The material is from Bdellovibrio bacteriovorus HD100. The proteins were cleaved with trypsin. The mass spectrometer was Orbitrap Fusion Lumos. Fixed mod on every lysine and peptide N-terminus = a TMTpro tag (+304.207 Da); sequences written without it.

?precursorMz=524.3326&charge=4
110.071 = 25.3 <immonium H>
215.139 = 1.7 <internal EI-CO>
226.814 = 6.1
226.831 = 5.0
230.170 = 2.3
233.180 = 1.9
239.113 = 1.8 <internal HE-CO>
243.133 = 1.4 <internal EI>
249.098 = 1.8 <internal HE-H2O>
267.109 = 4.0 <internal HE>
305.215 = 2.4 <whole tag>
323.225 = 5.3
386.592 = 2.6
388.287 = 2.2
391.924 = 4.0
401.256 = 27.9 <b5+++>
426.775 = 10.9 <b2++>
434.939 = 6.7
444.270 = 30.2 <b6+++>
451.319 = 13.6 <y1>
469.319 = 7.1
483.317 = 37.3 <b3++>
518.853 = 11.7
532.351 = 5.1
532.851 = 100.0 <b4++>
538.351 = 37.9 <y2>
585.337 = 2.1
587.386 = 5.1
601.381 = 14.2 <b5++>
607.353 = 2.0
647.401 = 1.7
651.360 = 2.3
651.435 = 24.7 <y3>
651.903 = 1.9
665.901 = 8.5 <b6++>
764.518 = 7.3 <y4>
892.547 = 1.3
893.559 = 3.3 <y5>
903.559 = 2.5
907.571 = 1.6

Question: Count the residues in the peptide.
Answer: Peptide length = 10 residues.

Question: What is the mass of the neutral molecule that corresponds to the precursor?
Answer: The neutral mass is 2093.301 Da, from (m/z − 1.00728) × 4.

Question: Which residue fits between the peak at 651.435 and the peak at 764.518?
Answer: A gap of 113.083 fits leucine or isoleucine (L/I), residue mass 113.084.

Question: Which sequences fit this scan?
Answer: DKLVHEILSK
Chance of being right: 0.99

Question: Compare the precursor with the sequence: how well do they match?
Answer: The m/z should be 524.3330 in theory, so the error is -0.8 ppm.

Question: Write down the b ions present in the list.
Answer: b2, b3, b4, b5 and b6.

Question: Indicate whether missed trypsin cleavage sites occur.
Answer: Total missed: 1 (after K2).